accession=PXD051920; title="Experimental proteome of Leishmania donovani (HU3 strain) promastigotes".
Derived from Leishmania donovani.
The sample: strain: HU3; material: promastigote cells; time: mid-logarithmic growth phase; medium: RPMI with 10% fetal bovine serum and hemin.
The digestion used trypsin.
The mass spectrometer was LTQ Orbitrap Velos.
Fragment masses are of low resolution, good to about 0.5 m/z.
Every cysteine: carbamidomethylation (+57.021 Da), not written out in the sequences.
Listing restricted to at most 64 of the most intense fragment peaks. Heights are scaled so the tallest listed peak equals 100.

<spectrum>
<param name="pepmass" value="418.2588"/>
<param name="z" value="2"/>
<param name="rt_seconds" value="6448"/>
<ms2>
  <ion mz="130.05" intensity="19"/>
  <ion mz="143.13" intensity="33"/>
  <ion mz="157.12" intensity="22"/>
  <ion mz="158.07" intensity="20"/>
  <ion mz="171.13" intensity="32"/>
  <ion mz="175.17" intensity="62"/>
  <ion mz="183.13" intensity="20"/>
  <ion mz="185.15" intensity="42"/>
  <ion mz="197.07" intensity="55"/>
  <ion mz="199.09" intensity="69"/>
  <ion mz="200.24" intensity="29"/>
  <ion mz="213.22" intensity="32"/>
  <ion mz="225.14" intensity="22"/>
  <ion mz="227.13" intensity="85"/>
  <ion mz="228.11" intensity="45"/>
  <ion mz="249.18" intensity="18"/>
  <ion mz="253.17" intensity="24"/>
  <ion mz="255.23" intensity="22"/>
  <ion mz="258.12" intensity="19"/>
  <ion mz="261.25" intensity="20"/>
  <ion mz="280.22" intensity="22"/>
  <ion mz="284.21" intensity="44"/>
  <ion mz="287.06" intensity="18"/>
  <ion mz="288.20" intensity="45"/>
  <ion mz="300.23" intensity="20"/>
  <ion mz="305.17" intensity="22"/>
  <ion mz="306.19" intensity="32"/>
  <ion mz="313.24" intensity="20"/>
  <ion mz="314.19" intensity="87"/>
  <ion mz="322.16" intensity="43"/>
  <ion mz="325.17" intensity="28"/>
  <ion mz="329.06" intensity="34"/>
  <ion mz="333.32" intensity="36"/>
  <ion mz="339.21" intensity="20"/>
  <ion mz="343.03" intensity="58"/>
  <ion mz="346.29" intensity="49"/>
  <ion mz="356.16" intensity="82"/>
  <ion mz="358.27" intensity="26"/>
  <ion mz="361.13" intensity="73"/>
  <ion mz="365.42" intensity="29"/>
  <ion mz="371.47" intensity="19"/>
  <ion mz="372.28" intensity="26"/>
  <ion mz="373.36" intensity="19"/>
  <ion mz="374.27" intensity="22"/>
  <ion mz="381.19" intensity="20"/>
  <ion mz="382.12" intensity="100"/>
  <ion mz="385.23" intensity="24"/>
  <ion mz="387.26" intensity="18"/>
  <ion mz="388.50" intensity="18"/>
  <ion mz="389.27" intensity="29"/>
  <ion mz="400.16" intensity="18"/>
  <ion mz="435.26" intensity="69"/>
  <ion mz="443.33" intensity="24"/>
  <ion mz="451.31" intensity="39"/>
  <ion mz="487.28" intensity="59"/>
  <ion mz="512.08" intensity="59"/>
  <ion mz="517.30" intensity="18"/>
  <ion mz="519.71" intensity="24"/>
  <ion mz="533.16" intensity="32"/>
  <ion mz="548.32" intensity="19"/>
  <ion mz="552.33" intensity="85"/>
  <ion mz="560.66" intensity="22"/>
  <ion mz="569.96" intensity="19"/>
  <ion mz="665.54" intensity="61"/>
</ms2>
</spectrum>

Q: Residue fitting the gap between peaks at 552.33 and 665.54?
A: The gap is 113.21, which matches leucine or isoleucine (L/I), residue mass 113.08.

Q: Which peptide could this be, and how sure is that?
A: GLITYLR
Certainty: high

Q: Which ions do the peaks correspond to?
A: 143.13 (a2), 157.12 (y1-H2O), 171.13 (b2), 175.17 (y1), 284.21 (b3), 288.20 (y2), 333.32 (y5(2+)), 385.23 (b4), 451.31 (y3), 548.32 (b5), 552.33 (y4), 665.54 (y5)

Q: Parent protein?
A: Hypothetical_protein_conserved (CGC20_15030, A0A3S7X9K2), residues 738 to 744.

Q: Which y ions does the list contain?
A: y1, y2, y3, y4 and y5.

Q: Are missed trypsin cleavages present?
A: The peptide contains none.